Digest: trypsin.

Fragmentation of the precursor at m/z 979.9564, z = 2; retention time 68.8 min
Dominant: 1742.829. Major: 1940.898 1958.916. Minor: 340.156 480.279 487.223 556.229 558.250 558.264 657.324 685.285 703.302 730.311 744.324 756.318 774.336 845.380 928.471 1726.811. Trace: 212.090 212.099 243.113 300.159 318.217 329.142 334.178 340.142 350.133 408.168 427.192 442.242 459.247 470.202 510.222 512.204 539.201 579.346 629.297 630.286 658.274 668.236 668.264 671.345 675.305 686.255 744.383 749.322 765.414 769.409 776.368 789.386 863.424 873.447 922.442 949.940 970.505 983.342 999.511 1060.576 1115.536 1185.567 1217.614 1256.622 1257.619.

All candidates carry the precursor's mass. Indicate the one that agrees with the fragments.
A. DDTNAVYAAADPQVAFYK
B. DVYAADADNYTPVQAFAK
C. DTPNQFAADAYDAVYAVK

The answer is DTPNQFAADAYDAVYAVK, option C. Matched b and y ions per candidate: 1 for A, 1 for B and 13 for C.

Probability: 0.99
Assigned peaks:
329.14 internal AADA
350.13 internal DAY
480.28 y(4)
539.20 b(5)-NH3
556.23 b(5)
558.26 internal PNQFA
579.35 y(5)
629.30 internal PNQFAA
675.31 a(6)
685.29 b(6)-H2O
703.30 b(6)
756.32 b(7)-H2O
765.41 y(7)
774.34 b(7)
845.38 b(8)
922.44 y(17)(2+)
928.47 y(8)
999.51 y(9)
1185.57 y(11)
1256.62 y(12)
1257.62 y(12) isotope
1742.83 y(16)